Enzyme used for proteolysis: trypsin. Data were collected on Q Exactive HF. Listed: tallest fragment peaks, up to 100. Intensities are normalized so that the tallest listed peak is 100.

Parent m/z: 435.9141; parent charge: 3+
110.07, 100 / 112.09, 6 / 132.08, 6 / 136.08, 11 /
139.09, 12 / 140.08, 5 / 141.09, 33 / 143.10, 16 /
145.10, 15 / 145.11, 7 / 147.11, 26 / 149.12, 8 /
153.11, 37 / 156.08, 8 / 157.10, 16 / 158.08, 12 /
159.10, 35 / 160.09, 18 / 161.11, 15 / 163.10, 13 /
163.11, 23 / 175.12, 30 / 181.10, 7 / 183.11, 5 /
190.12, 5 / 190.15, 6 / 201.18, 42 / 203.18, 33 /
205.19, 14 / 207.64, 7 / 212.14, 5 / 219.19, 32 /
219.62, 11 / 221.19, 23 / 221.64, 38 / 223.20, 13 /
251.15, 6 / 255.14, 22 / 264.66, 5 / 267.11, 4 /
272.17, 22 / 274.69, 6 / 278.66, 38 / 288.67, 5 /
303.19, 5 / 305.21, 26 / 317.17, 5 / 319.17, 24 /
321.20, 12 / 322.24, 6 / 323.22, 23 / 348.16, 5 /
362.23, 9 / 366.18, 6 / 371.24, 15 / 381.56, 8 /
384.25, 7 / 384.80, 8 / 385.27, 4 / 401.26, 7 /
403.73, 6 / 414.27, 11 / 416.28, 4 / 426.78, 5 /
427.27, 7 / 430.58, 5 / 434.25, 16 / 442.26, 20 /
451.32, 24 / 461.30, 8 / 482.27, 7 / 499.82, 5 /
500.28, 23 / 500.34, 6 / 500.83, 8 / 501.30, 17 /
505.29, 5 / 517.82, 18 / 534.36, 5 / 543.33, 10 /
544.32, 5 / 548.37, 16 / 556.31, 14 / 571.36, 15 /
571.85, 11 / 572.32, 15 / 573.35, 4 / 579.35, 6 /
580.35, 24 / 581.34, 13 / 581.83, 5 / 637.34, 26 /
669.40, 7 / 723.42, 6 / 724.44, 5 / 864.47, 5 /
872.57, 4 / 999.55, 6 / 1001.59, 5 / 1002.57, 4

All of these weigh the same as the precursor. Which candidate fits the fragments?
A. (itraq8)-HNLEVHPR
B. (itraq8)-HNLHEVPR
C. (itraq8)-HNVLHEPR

Which one? B, (itraq8)-HNLHEVPR. The b and y ions that match come to 10 for A, 13 for B and 7 for C.

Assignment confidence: secure, 99%
Marked peaks:
ion	m/z
y1	175.12
y2	272.17
y3	371.24
y4	500.28
y5	637.34
y5++	319.17
y7	864.47
b1	442.26
b1++	221.64
b2	556.31
b2++	278.66
b3	669.40
b4++	403.73
y2-NH3	255.14
y4-H2O	482.27
a1	414.27
imm H	110.07
imm R-NH3	112.09